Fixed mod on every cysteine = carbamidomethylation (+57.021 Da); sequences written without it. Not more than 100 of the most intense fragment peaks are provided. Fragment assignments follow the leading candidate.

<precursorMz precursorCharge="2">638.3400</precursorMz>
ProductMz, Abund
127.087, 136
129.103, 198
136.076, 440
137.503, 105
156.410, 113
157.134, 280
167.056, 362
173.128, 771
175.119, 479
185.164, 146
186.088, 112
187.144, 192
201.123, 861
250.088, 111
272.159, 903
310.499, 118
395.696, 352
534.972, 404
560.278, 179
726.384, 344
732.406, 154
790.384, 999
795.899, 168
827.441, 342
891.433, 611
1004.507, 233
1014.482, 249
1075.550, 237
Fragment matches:
- a2, 173.128
- y1, 175.119
- b2, 201.123
- b3, 272.159
- y6²⁺, 395.696
- y6-CH4SO, 726.384
- y6, 790.384
- y7, 891.433
- y8, 1004.507
- y9, 1075.550
Best hit: SIAITPEM(+15.99)K(+43.01)AR - 90%
Monoisotopic mass: 1274.6653 Da; Mass error: +0.1 ppm; Share of listed intensity explained: 60%; Backbone bonds with an ion: 5 of 10; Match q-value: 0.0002; Protein: NAD-specific glutamate dehydrogenase (gdhB, Q9HZE0)

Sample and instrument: The sample is from Pseudomonas aeruginosa BWHPSA046. The sample: strain: PAO1; material: total cell lysate; extract: streptavidin enrichment of desthiobiotin-clicked proteins. Digestion protease: trypsin. Measurements were performed with Q Exactive Plus as the instrument. Processing: isotope clusters collapsed and converted to charge 1; other peaks left as measured.